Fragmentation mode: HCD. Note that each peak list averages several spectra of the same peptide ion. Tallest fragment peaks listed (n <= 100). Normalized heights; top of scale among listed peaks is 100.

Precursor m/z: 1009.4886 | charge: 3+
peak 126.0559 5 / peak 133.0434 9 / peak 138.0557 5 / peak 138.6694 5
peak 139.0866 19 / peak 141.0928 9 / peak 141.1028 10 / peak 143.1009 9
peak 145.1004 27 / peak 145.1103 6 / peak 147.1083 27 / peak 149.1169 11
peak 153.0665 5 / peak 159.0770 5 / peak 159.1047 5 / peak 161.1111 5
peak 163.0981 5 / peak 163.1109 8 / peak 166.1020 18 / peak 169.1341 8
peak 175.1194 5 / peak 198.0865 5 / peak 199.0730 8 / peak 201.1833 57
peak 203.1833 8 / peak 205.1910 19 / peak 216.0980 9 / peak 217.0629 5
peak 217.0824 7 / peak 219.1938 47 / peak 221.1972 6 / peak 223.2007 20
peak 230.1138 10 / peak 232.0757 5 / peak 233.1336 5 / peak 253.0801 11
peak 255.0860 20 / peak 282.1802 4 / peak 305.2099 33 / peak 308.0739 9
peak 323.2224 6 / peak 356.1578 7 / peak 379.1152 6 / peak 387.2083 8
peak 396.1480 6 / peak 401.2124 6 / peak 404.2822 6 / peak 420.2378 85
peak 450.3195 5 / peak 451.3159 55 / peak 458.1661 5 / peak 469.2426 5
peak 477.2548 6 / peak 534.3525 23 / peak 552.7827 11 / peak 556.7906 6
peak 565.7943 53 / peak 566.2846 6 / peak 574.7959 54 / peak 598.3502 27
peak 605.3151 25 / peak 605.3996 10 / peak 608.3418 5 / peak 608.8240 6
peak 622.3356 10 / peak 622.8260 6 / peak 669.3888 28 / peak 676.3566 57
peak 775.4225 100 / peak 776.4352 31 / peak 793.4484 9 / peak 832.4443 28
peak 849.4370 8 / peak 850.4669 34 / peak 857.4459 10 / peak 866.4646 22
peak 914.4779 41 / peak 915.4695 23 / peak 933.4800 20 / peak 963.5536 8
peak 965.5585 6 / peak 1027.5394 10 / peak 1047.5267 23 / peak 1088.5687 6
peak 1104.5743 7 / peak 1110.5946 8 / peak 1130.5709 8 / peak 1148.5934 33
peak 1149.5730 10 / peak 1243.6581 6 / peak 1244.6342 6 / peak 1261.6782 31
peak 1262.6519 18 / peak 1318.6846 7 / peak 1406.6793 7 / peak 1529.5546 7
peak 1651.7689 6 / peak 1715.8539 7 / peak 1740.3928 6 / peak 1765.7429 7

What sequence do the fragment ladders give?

Given a precursor m/z of 1009.4886 and a charge of 3+, the neutral mass equals 3025.444 Da.

y series, reading in from the C-terminus, initial value water plus a proton (19.018):
y1 451.3159: +432.2981 = K(+304.21)
y2 598.3502: +147.0343 = M(+15.99)
y3 669.3888: +71.0386 = A
y5 857.4459: +188.0571 = possibly G + M (order not shown)
y6 914.4779: +57.0320 = G
From the last y ion up to MH+: 2111.97 = a gap, left open

b series, N-terminal end first, starting from the mass of a proton (1.007):
b1 420.2378: +419.2305 = perhaps D, after taking off the terminal +304.21
b2 477.2548: +57.0170 = G
b3 605.3151: +128.0603 = Q
b4 676.3566: +71.0415 = A
b5 775.4225: +99.0659 = V
b6 832.4443: +57.0218 = G
b7 933.4800: +101.0357 = T
b8 1047.5267: +114.0467 = N
b9 1148.5934: +101.0667 = T
b10 1261.6782: +113.0848 = L/I
b11 1318.6846: +57.0064 = G

From b 1318.6846, y 914.4779 and the neutral mass: 794.30 = a gap, left open

So far the sequence reads (419.2305 Da)GQAVGTNTLG(794.30 Da)G(188.0571 Da)AM(ox)K(itraq8), with masses in place of the unread parts. Leu and Ile weigh the same, so both are written L.

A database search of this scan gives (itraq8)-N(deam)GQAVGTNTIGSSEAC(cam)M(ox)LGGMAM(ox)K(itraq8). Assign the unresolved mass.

419.2305 = (itraq8)-N(deam) (calculated 419.232)
794.30 = SSEAC(cam)M(ox)L (calculated 794.294)
188.0571 = GM (calculated 188.062)
Its calculated mass is 3025.444 Da, and the precursor gives 3025.444.

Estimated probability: 99%
Peak labels:
133.0434 → C(cam) immonium
159.0770 → GT internal
198.0865 → TN-H2O internal
199.0730 → SE-H2O internal
216.0980 → TN internal
217.0824 → SE internal
232.0757 → AC(cam) internal
305.2099 → tag ion
308.0739 → C(cam)M(ox) internal
420.2378 → b_1
451.3159 → y_1
477.2548 → b_2
534.3525 → y_2-CH4SO
598.3502 → y_2
605.3151 → b_3
669.3888 → y_3
676.3566 → b_4
775.4225 → b_5
776.4352 → b_5 13C
793.4484 → y_5-CH4SO
832.4443 → b_6
850.4669 → y_6-CH4SO
857.4459 → y_5
914.4779 → y_6
915.4695 → b_7-H2O
933.4800 → b_7
963.5536 → y_7-CH4SO
1027.5394 → y_7
1047.5267 → b_8
1110.5946 → y_8-CH4SO
1130.5709 → b_9-H2O
1148.5934 → b_9
1243.6581 → b_10-H2O
1244.6342 → b_10-NH3
1261.6782 → b_10
1318.6846 → b_11
1765.7429 → y_14